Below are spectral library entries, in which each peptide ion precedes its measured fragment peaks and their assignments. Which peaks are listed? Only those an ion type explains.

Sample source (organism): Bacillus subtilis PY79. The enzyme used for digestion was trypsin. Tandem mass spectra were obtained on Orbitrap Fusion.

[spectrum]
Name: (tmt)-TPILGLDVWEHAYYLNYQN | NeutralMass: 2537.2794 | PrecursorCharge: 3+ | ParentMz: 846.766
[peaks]
Ion at 101.071, int. 10 "immonium Q"
Ion at 110.072, int. 77 "immonium H"
Ion at 136.076, int. 93 "immonium Y"
Ion at 159.092, int. 26 "immonium W"
Ion at 209.104, int. 12 "int HA"
Ion at 228.135, int. 10 "int LN"
Ion at 230.171, int. 100 "tag ion"
Ion at 243.110, int. 27 "y2-H2O"
Ion at 244.094, int. 17 "y2-NH3"
Ion at 261.123, int. 14 "y2"
Ion at 286.141, int. 9 "int GLD"
Ion at 292.130, int. 10 "int YQ"
Ion at 303.224, int. 11 "a1"
Ion at 331.219, int. 37 "b1"
Ion at 541.357, int. 31 "b3"
Ion at 654.441, int. 24 "b4"
Ion at 711.463, int. 30 "b5"
Ion at 824.545, int. 16 "b6"
Ion at 939.574, int. 85 "b7"
Ion at 1038.643, int. 71 "b8"
Ion at 1224.718, int. 30 "b9"
Ion at 1353.766, int. 66 "b10"
Ion at 1462.832, int. 15 "a11"
Ion at 1490.825, int. 83 "b11"
Ion at 1561.863, int. 68 "b12"
Ion at 1696.930, int. 11 "a13"
Ion at 1724.927, int. 29 "b13"
Ion at 1887.988, int. 12 "b14"
Reliability: very high

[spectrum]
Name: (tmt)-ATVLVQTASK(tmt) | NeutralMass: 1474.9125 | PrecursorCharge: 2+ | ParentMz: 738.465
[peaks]
Ion at 201.124, int. 6 "int TV"
Ion at 230.171, int. 100 "tag ion"
Ion at 273.213, int. 17 "a1"
Ion at 301.208, int. 33 "b1"
Ion at 374.261, int. 10 "a2"
Ion at 376.277, int. 26 "y1"
Ion at 384.246, int. 6 "b2-H2O"
Ion at 402.256, int. 53 "b2"
Ion at 445.298, int. 4 "y2-H2O"
Ion at 463.309, int. 26 "y2"
Ion at 473.330, int. 26 "a3"
Ion at 483.314, int. 8 "b3-H2O"
Ion at 501.325, int. 72 "b3"
Ion at 534.346, int. 25 "y3"
Ion at 586.414, int. 11 "a4"
Ion at 614.409, int. 94 "b4"
Ion at 617.386, int. 4 "y4-H2O"
Ion at 635.394, int. 39 "y4"
Ion at 685.483, int. 4 "a5"
Ion at 713.478, int. 44 "b5"
Ion at 729.459, int. 10 "p-H2O^2"
Ion at 745.443, int. 8 "y5-H2O"
Ion at 746.429, int. 15 "y5-NH3"
Ion at 763.453, int. 50 "y5"
Ion at 813.542, int. 4 "a6"
Ion at 841.537, int. 27 "b6"
Ion at 862.521, int. 42 "y6"
Ion at 942.585, int. 12 "b7"
Ion at 975.606, int. 31 "y7"
Ion at 995.608, int. 4 "b8-H2O"
Ion at 1013.621, int. 4 "b8"
Ion at 1074.673, int. 10 "y8"
Ion at 1100.655, int. 7 "b9"
Ion at 1175.720, int. 19 "y9"
Reliability: very high

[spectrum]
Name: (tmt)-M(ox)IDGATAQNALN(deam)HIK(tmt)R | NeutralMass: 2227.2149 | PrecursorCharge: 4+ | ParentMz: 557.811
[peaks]
Ion at 101.071, int. 3 "immonium Q"
Ion at 110.071, int. 9 "immonium H"
Ion at 175.119, int. 6 "y1"
Ion at 230.170, int. 13 "tag ion"
Ion at 377.206, int. 7 "b1"
Ion at 440.767, int. 3 "y5-NH3^2"
Ion at 462.296, int. 4 "a2"
Ion at 490.290, int. 6 "b2"
Ion at 605.318, int. 9 "b3"
Ion at 662.339, int. 24 "b4"
Ion at 669.379, int. 11 "b5-CH4SO"
Ion at 705.383, int. 5 "a5"
Ion at 733.377, int. 17 "b5"
Ion at 765.496, int. 6 "y4-NH3"
Ion at 770.428, int. 6 "b6-CH4SO"
Ion at 782.522, int. 100 "y4"
Ion at 816.415, int. 14 "b6-H2O"
Ion at 834.425, int. 10 "b6"
Ion at 897.549, int. 27 "y5"
Ion at 1010.634, int. 14 "y6"
Ion at 1178.693, int. 7 "y8-NH3"
Ion at 1195.715, int. 32 "y8"
Ion at 1306.748, int. 23 "y9-NH3"
Ion at 1323.777, int. 12 "y9"
Ion at 1394.809, int. 14 "y10"
Ion at 1477.843, int. 3 "y11-H2O"
Reliability: very high